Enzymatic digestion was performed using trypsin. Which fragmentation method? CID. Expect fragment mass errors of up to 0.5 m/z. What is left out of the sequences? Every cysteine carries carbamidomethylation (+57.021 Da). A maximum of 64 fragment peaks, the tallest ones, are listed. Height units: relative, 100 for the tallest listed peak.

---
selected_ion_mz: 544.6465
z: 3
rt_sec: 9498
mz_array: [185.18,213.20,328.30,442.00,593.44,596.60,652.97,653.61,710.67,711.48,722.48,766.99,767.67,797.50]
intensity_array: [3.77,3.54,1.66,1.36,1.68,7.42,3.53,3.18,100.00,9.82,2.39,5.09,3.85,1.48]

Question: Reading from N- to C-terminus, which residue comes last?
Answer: Lysine, written K.

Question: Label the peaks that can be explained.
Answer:
y5	593.44
y6 +E	722.48
y10(2+)	596.60
y11(2+) +I	652.97
y12(2+) +D	710.67
y13(2+) +L	766.99
b2 +VL	213.20
b3 +D	328.30
b7	797.50
a2	185.18

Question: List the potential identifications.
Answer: VLDIVKEIEDAFIK (99%)